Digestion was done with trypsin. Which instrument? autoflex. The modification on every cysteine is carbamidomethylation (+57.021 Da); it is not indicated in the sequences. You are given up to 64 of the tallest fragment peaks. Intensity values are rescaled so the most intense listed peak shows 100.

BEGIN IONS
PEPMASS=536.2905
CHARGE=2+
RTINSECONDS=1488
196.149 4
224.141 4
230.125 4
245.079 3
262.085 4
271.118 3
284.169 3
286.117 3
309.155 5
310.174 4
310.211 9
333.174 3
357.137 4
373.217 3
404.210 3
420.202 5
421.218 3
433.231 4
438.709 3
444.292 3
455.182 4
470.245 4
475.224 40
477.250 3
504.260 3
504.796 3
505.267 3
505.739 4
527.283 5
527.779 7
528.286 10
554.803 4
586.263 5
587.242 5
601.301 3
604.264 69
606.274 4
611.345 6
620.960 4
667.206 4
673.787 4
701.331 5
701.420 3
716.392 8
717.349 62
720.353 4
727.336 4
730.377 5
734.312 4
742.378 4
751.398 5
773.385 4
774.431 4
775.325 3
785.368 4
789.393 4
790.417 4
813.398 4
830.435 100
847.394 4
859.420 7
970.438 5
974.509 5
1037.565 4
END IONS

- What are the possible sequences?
  QIIIEANDR - 99%

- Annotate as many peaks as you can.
  475.224 y4, 604.264 y5, 717.349 y6, 830.435 y7, 586.263 y5-H2O, 587.242 y5-NH3, 813.398 y7-NH3, 224.141 b2-H2O, 527.283 prec-H2O++, 527.779 prec-NH3++

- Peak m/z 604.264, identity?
  The annotation at m/z 604.264 is y5, which stands for the last 5 residues (EANDR), charge 1+.

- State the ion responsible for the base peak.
  The peak at m/z 830.435 is the ion y7, which here means the last 7 residues (IIEANDR), charge 1+.

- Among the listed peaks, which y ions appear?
  y4, y5, y6 and y7.

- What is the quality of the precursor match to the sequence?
  That is an error of -5.2 ppm, since the calculated m/z is 536.2933.